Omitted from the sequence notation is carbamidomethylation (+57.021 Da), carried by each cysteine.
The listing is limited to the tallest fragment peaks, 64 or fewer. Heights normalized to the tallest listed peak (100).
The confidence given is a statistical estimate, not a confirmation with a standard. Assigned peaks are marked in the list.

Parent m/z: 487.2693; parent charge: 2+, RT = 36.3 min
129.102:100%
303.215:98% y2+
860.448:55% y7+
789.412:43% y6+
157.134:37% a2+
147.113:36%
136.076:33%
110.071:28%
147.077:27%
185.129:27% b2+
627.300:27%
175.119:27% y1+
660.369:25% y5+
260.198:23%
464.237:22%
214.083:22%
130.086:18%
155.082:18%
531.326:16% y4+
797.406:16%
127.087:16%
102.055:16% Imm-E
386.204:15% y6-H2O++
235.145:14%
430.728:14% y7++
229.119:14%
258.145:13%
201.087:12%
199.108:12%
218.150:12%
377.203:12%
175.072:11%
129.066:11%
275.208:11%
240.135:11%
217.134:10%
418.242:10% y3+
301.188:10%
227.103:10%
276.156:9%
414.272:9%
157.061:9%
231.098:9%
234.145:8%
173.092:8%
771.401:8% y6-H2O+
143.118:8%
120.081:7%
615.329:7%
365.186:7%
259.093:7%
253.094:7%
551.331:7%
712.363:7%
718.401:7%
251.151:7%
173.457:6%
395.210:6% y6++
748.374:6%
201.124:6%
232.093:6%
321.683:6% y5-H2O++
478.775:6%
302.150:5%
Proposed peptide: IAEELDKR - secure
Monoisotopic mass: 972.5240 Da; Precursor mass error: +0.0 ppm; From protein: Lipoprotein (HMPREF0397_0988, D5RCQ3); Protein positions: 65-72; Taxon: Fusobacterium nucleatum

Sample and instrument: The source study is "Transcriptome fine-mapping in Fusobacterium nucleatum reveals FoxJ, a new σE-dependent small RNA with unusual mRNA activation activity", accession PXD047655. The origin of the sample is Fusobacterium nucleatum subsp. nucleatum ATCC 23726. Sample conditions: strain: ATCC 23726; material: cells; genome: NZ_CP028109.1. Digestion protease: trypsin. Instrument: Orbitrap Fusion, HCD.